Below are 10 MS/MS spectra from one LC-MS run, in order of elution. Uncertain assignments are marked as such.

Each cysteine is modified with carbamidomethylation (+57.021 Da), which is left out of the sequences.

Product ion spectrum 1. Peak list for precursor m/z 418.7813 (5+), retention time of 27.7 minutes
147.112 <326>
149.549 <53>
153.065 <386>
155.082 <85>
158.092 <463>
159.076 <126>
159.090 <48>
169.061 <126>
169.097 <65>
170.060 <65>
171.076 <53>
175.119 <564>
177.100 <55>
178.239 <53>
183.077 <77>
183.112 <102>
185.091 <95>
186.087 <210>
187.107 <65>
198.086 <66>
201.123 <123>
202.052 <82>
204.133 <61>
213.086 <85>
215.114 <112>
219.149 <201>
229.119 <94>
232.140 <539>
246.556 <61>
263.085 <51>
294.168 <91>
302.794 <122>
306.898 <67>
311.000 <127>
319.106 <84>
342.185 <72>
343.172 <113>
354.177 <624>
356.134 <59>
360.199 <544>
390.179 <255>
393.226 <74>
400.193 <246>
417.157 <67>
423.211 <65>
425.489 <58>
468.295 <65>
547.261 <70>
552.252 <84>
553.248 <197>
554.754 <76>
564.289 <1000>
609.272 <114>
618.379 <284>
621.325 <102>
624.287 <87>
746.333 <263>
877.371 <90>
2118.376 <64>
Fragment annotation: 158.092 y1-NH3; 175.119 y1; 186.087 GQ internal; 201.123 LN(deam)-CO internal; 215.114 y2-NH3; 229.119 LN(deam) internal; 232.140 y2; 294.168 b2; 343.172 y3-NH3; 360.199 y3; 390.179 FGQG internal; 400.193 y4-NH3; 423.211 b3; 547.261 y5-NH3; 552.252 b4; 553.248 b9^2+; 564.289 y5; 609.272 b5; 746.333 b6; 877.371 b7
First choice: RHEEGHMLN(deam)CTCFGQGR (strong)

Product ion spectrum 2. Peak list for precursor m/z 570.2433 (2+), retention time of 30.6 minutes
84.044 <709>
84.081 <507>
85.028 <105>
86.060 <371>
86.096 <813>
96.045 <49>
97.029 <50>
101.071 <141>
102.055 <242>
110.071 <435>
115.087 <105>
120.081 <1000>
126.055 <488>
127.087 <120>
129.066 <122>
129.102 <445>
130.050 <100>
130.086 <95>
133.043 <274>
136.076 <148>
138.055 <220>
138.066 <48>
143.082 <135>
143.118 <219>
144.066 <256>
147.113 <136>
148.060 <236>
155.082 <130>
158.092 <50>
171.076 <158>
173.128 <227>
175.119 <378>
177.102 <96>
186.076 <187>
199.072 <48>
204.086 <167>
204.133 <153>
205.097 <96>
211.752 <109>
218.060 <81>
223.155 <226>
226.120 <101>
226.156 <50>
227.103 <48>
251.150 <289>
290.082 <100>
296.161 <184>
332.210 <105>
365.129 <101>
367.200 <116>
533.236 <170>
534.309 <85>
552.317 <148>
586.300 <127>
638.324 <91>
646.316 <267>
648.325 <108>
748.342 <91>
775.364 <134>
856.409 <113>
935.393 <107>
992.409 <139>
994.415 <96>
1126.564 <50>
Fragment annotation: 84.044 E-H2O immonium; 86.096 L/I immonium; 102.055 E immonium; 120.081 F immonium; 133.043 C(cam) immonium; 158.092 y1-NH3; 175.119 y1; 177.102 a2; 205.097 b2; 365.129 b3; 533.236 y4; 646.316 y5; 775.364 y6; 935.393 y7; 992.409 y8
First choice: FGCEIENN(deam)R (strong)

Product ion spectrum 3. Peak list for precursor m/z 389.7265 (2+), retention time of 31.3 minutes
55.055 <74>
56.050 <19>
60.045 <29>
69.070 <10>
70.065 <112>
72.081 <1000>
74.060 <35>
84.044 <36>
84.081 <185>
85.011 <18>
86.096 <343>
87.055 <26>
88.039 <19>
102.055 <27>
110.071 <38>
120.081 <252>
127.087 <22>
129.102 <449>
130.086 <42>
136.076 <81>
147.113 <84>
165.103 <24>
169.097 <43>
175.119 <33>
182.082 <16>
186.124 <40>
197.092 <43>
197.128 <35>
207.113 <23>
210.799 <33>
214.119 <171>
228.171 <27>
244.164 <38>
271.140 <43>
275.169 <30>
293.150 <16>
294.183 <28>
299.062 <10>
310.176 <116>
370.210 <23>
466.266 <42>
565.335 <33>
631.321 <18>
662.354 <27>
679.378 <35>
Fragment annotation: 72.081 V immonium; 84.081 K-NH3 immonium; 87.055 N immonium; 136.076 Y immonium; 182.082 y1; 186.124 a2; 197.092 b2-NH3; 214.119 b2; 228.171 VK internal; 271.140 NVG internal; 293.150 y2-NH3; 310.176 y2; 370.210 b4; 466.266 y4; 565.335 y5; 662.354 y6-NH3; 679.378 y6
First choice: VNVGVKY (very strong)

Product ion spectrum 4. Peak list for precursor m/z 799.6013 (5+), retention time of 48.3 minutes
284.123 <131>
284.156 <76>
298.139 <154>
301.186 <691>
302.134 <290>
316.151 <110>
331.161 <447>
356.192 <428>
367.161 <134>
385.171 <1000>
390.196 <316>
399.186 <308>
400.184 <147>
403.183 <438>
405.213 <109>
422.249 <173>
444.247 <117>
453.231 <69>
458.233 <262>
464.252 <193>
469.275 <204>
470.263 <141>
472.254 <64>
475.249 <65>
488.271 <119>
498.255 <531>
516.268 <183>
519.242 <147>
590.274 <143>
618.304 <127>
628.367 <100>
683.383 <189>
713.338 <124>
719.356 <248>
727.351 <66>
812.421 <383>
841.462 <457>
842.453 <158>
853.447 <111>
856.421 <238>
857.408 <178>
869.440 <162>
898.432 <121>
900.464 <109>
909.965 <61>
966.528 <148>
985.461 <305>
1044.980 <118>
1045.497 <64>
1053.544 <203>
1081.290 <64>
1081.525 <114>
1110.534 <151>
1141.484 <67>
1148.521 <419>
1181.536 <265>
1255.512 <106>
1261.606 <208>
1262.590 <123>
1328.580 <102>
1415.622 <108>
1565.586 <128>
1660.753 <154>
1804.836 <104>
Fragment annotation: 284.123 b3-H2O; 302.134 b3; 316.151 y3-NH3; 385.171 b4-H2O; 390.196 y4; 400.184 PSSQ internal; 403.183 b4; 405.213 QLY internal; 422.249 PAPR internal; 488.271 a5; 498.255 b5-H2O; 516.268 b5; 519.242 y5; 618.304 y6; 719.356 y7; 856.421 y8; 985.461 y9; 1044.980 y21^2+; 1148.521 y10; 1261.606 y11; 1660.753 y15; 1804.836 y17
First choice: SN(deam)VTLPAPRPPPQPGGHTVGAGVGSPSSQLYEHTVEGGEK at M+1 (strong)

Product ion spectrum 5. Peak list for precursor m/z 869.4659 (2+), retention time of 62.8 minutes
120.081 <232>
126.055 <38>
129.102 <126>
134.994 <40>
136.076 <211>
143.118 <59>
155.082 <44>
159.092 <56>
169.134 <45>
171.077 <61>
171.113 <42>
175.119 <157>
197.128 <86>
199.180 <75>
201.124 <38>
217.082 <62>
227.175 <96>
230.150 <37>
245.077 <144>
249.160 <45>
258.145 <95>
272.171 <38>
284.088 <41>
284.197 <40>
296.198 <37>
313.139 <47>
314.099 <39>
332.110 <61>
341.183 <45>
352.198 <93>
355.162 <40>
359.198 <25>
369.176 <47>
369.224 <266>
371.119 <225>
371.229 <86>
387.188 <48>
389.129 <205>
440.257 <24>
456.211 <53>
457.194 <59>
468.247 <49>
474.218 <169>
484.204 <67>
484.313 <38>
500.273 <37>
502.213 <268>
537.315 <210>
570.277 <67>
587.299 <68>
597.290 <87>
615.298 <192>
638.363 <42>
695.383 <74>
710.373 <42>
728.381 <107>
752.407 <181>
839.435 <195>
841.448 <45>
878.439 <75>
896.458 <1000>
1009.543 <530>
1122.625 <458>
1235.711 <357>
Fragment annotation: 143.118 GI-CO internal; 171.113 GI internal; 175.119 y1; 199.180 II-CO internal; 217.082 a2; 227.175 II internal; 245.077 b2; 258.145 SGI internal; 272.171 y2; 284.197 GII internal; 314.099 b3-H2O; 332.110 b3; 352.198 y3-NH3; 369.224 y3; 371.119 b4-H2O; 371.229 SGII internal; 387.188 ESGI internal; 389.129 b4; 440.257 y4; 474.218 a5; 484.204 b5-H2O; 502.213 b5; 537.315 y5; 587.299 a6; 597.290 b6-H2O; 615.298 b6; 638.363 y6; 695.383 y7; 710.373 b7-H2O; 728.381 b7; 752.407 y8; 839.435 y9; 878.439 y10-H2O; 896.458 y10; 1009.543 y11; 1122.625 y12; 1235.711 y13
First choice: N(deam)ESGIILLGSGGTPAPPR at M+1 (strong)

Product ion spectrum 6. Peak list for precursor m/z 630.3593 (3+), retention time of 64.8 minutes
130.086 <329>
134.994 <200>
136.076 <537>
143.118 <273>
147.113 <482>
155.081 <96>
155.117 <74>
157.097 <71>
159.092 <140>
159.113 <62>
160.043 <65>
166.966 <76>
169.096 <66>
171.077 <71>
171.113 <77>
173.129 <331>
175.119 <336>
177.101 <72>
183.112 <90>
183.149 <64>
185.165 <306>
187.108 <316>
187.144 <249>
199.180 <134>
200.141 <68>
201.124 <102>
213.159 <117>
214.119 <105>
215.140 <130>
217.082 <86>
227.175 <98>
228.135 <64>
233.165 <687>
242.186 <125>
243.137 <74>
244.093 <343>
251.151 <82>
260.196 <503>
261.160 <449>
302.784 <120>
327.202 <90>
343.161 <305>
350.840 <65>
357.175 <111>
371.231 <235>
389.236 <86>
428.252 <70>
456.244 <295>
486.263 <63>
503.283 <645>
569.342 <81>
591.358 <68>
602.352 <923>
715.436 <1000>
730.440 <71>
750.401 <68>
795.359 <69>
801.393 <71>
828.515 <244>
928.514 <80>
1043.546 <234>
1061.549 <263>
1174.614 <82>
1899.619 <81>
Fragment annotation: 130.086 y1-NH3; 147.113 y1; 185.165 LV-CO internal; 187.144 TL-CO internal; 199.180 LL-CO internal; 213.159 LV internal; 214.119 VN internal; 215.140 TL internal; 217.082 DT internal; 227.175 LL internal; 233.165 a2; 242.186 y2-H2O; 243.137 y4-H2O^2+; 244.093 NE internal; 260.196 y2; 261.160 b2; 327.202 LVN internal; 343.161 VNE internal; 357.175 NEL internal; 371.231 y3-H2O; 389.236 y3; 456.244 LVNE internal; 486.263 y4-NH3; 503.283 y4; 602.352 y5; 715.436 y6; 730.440 b6; 828.515 y7; 1043.546 b9-H2O; 1061.549 b9; 1174.614 b10
First choice: IFLKEVN(deam)DTLLVNELK (strong)

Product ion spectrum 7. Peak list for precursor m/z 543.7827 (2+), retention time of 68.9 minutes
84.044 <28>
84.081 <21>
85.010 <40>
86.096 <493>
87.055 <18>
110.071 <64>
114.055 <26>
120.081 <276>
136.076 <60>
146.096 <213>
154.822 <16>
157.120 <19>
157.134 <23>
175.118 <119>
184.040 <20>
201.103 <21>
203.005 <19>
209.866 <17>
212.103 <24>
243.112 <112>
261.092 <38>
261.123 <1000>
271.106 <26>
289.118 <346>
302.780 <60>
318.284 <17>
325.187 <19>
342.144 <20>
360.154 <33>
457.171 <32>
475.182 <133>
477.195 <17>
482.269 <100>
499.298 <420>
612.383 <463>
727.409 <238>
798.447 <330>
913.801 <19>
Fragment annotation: 86.096 L/I immonium; 87.055 N immonium; 114.055 a1; 120.081 F immonium; 175.118 y1; 212.103 PN internal; 261.123 a2; 271.106 b2-H2O; 289.118 b2; 325.187 IPN internal; 342.144 b3-H2O; 360.154 b3; 457.171 b4-H2O; 475.182 b4; 482.269 y4-NH3; 499.298 y4; 612.383 y5; 727.409 y6; 798.447 y7
First choice: (+26)-DFADIPNLR (strong)

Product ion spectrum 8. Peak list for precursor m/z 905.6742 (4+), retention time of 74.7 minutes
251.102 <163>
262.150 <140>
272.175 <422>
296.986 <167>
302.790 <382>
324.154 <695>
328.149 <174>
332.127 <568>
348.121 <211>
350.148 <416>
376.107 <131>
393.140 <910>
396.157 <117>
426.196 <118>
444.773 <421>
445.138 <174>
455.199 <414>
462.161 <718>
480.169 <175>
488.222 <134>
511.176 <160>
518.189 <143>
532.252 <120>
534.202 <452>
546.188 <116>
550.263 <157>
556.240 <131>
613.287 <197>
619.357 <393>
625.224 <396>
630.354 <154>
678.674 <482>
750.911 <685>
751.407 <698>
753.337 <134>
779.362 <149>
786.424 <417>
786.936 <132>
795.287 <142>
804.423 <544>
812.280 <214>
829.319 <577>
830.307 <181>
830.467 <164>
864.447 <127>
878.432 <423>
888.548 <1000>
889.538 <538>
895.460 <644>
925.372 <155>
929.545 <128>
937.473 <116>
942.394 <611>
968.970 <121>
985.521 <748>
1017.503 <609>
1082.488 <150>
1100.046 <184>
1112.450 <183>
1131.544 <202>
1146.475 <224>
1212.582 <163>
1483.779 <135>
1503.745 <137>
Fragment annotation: 251.102 YS internal; 262.150 y2; 324.154 PEP internal; 328.149 TPE internal; 350.148 YW internal; 376.107 b3-NH3; 393.140 b3; 444.773 y7^2+; 462.161 b4-H2O; 480.169 b4; 550.263 SYWL internal; 619.357 y5; 625.224 b5-H2O; 750.911 y13^2+; 751.407 y13^2+ isotope; 786.424 y14^2+; 812.280 b6-NH3; 829.319 b6; 888.548 y7; 895.460 y16^2+; 925.372 b7-NH3; 942.394 b7; 1112.450 b9-H2O; 1131.544 y20^2+; 1483.779 y13-NH3
First choice: NDYSYWLSTPEPM(ox)PMSMAPITGEN(deam)IRPFISR at M+2 (strong)

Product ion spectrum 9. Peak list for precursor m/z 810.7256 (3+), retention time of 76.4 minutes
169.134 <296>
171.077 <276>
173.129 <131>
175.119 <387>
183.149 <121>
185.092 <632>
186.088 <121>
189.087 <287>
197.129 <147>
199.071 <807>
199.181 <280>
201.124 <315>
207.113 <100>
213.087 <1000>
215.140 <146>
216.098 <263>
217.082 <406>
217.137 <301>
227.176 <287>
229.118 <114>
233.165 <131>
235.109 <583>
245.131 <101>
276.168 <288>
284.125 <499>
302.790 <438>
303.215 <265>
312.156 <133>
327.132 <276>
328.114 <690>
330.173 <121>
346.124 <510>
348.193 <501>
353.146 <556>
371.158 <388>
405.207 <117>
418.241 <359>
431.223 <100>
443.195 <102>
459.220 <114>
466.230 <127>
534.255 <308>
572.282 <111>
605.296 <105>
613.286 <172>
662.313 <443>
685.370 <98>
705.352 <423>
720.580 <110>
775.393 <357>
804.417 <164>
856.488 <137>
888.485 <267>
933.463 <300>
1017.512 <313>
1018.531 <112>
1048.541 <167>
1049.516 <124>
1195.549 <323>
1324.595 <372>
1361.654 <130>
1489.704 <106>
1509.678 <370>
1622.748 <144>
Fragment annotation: 175.119 y1; 185.092 a2; 213.087 b2; 276.168 y2; 284.125 b3; 353.146 b4-H2O; 371.158 b4; 405.207 y3; 466.230 b5-H2O; 534.255 y4; 613.286 b6; 662.313 y5; 775.393 y6; 888.485 y7; 1017.512 y8; 1361.654 y11; 1489.704 y12
First choice: (+26)-DAASLESQLQDTQELLQEETR (strong)

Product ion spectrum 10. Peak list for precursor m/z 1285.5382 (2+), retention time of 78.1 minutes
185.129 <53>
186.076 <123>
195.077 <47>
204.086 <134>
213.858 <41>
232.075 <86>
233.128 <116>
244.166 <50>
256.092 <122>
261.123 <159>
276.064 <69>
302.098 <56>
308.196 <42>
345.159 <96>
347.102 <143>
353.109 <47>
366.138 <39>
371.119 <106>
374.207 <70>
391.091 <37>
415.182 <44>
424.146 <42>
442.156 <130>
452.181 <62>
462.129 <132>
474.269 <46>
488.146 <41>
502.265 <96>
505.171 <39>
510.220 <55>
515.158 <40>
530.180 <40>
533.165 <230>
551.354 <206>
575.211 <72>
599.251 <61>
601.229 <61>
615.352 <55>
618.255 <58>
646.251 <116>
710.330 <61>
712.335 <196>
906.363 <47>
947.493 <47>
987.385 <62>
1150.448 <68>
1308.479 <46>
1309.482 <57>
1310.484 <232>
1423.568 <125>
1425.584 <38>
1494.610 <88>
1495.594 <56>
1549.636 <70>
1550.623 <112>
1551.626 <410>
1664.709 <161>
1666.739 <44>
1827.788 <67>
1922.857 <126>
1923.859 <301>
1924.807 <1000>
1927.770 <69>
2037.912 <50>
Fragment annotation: 302.098 b3; 462.129 b4; 505.171 a5; 515.158 b5-H2O; 533.165 b5; 618.255 a6; 646.251 b6; 710.330 y5; 906.363 b8; 1308.479 y9; 1309.482 y9 isotope; 1310.484 y9 2nd isotope; 1549.636 y12
First choice: ADDCALPYLGAICYCDLFCN(deam)R at M+2 (weak)

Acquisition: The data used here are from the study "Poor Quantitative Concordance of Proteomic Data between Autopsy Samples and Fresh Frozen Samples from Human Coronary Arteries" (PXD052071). Taxon: Homo sapiens. Sample conditions: material: left anterior descending coronary artery, proximal segment. The protease here was trypsin. The spectra come from Q Exactive HF, and fragmentation was by HCD.